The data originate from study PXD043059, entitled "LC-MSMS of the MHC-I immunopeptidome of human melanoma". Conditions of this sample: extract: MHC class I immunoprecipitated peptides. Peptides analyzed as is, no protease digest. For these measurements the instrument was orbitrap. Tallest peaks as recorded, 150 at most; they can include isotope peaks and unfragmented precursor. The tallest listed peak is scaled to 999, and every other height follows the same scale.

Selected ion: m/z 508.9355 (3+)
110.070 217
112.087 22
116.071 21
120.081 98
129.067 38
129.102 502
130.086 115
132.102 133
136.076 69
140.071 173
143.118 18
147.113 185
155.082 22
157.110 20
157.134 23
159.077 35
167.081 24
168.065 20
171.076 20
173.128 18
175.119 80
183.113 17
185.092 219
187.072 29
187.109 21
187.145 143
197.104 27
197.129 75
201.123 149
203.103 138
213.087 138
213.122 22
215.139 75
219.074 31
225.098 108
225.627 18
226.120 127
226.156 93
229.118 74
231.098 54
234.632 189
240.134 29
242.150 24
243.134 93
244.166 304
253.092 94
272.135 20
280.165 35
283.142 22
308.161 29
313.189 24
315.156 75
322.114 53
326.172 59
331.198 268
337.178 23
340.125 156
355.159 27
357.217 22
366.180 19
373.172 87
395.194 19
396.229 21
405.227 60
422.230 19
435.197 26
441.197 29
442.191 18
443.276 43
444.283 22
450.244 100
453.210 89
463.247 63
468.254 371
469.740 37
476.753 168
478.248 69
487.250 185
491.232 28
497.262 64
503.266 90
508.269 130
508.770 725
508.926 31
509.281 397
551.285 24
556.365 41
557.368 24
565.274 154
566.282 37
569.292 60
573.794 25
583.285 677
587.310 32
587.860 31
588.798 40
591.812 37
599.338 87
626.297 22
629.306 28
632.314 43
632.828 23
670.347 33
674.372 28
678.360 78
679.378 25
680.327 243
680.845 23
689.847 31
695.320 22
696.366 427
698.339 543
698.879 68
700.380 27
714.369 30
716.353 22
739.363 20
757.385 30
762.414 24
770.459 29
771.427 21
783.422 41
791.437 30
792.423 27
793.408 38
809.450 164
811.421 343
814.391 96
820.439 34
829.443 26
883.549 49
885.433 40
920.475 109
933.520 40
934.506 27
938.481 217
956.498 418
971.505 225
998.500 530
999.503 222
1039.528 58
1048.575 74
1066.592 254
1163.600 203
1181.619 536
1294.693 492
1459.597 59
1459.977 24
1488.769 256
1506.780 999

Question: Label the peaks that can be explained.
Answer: y1 (147.113); y2 (244.166); y3 (331.198); y4 (468.254); y4^2 (234.632); y5 (583.285); y6 (696.366); y7 (809.450); y7^2 (405.227); y8 (938.481); y9 (1066.592); y10 (1181.619); y11 (1294.693); b2 (231.098); b5 (587.310); b6 (716.353); b7 (829.443); b12^2 (689.847); y1-H2O (129.102); y1-NH3 (130.086); y2-H2O (226.156); y3-H2O (313.189); y4-H2O (450.244); y4-H2O^2 (225.627); y4-NH3^2 (226.120); y5-H2O (565.274); y5-H2O^2 (283.142); y6-H2O (678.360); y7-H2O (791.437); y7-NH3 (792.423); y7-H2O^2 (396.229); y8-H2O (920.475); y9-H2O (1048.575); y10-H2O (1163.600); b2-H2O (213.087); b3-H2O (326.172); b4-H2O (441.197); b5-H2O (569.292); b6-H2O (698.339); b7-H2O (811.421); b8-NH3^2 (463.247); b9-H2O (1039.528); b10-H2O^2 (588.798); b11-H2O^2 (632.314); b12-H2O^2 (680.845); a2 (203.103); p-NH3^3 (503.266); internal SP-H2O (167.081); internal SP (185.092); internal TI-CO (187.145); internal HS-CO (197.104); internal TI-H2O (197.129); internal ID-CO (201.123); internal TI (215.139); internal HS (225.098); internal ID (229.118); internal EL (243.134); internal DH (253.092); internal DHS-H2O (322.114); internal DHS (340.125); internal DKE-H2O (355.159); internal IDH (366.180); internal DKE (373.172); internal IDHS (453.210); imm. H (110.070); y5-H2O+i (566.282)

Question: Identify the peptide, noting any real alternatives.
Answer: ETIDKELIDHSPK
ID confidence: near certain